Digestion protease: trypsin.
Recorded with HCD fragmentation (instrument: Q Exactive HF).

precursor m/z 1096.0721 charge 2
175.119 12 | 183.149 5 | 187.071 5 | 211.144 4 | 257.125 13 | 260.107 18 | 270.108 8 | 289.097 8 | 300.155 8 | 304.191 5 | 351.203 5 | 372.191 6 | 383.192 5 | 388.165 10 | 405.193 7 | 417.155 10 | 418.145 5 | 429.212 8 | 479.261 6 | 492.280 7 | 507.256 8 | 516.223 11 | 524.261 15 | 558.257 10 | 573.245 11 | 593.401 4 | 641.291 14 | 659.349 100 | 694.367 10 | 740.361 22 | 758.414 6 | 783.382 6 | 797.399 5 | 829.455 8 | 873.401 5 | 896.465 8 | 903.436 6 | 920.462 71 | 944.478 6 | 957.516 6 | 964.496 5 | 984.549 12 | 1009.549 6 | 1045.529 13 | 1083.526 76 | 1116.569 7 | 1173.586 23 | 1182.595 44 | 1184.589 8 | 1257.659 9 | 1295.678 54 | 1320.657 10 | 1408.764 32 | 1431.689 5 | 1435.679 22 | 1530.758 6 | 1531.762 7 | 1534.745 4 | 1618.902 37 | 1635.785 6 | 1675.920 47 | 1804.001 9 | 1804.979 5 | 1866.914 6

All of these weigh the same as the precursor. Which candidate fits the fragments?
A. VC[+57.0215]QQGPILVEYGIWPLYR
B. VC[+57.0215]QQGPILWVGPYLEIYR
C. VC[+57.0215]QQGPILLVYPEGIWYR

Result: C, VC[+57.0215]QQGPILLVYPEGIWYR.

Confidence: 99%
Fragment annotation:
y8	1083.526
y7	920.462
y10	1295.678
y14	1675.920
y9	1182.595
y13	1618.902
y11	1408.764
b2	260.107
y3	524.261
QQ internal	257.125
y1	175.119
b5	573.245
b4	516.223
y5	694.367
C[+57.0215]QQ internal	417.155
b3	388.165
b8	896.465
y14-18^2+	829.455
C[+57.0215]Q internal	289.097
EGI internal	300.155
b7	783.382
y16-18^2+	957.516
b9	1009.549
y7-17	903.436
EG internal	187.071
PI-28 internal	183.149
PI internal	211.144